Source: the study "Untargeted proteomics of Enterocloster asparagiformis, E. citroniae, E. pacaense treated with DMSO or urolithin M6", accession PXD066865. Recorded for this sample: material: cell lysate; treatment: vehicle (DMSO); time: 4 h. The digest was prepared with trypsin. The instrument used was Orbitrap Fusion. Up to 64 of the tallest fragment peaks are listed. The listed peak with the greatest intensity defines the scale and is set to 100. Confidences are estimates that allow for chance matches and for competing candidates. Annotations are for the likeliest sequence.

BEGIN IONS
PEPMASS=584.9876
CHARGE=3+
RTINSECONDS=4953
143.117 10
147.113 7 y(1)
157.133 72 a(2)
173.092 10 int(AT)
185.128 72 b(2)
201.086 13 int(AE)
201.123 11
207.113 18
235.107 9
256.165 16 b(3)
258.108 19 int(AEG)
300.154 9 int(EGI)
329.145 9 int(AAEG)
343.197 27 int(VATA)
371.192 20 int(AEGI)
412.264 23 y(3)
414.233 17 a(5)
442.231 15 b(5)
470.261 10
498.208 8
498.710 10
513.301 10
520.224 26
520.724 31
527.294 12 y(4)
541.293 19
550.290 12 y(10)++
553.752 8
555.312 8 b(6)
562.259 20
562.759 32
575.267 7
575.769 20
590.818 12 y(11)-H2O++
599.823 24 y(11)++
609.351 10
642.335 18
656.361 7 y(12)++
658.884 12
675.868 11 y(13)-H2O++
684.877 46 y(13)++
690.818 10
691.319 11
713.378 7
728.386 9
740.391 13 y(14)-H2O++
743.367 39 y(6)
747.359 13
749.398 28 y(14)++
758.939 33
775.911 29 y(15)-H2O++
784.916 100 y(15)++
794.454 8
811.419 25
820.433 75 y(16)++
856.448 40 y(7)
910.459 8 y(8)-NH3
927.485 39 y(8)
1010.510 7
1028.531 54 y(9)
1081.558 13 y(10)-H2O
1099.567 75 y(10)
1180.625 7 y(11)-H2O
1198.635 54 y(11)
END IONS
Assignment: IAAEGIVATALTDDHKK (almost certain, 99%)
Modified residues: none | Formula: C76H129N21O26 | Mass error: -0.5 ppm | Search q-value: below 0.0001 | Measured neutral mass: 1751.941 Da